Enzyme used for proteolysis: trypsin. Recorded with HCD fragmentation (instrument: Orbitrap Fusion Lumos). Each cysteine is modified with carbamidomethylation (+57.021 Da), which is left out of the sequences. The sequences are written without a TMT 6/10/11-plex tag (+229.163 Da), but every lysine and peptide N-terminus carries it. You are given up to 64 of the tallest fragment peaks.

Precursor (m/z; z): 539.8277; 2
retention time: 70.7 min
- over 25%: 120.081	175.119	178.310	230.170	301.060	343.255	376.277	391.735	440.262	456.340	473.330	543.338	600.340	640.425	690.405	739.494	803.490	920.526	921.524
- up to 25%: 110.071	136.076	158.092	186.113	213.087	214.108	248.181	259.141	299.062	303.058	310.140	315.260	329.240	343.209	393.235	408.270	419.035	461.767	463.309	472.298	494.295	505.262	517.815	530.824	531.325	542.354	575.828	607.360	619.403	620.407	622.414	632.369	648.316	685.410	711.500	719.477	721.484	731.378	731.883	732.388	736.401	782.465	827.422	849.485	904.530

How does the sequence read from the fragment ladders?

A precursor at m/z 539.8277 with charge 2+ means a neutral mass of 1077.641 Da.

y ladder, read from the C-terminal end, beginning with water plus a proton (19.018):
y1 175.119: +156.101 = R
y(n) 607.360: +432.241 = a gap of unknown composition
y(n) 736.401: +129.041 = E
Step from the last y ion to MH+: 342.25 = L/I with the terminal +229.16

Starting from a proton (1.007), the b series reads from the N-terminus:
b1 343.255: +342.248 = L/I with the terminal +229.16
b2 472.298: +129.043 = E
b3 543.338: +71.040 = A
b4 690.405: +147.067 = F
b5 803.490: +113.085 = L/I
b6 904.530: +101.040 = T
Mass difference, last b ion to MH+ minus H2O: 156.11 = R

The peptide assignment is IEAFITR, for which the calculated mass is 1077.639 Da. The ladders do not distinguish L from I.

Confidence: secure, 99%
What each peak is: 120.081 immonium F, 158.092 y(1)-NH3, 175.119 y(1), 230.170 cleaved tag, 259.141 y(2)-NH3, 315.260 a(1), 343.255 b(1), 472.298 b(2), 530.824 parent-H2O++, 531.325 parent-H2O++ 13C, 543.338 b(3), 607.360 y(5), 690.405 b(4), 736.401 y(6), 803.490 b(5), 904.530 b(6)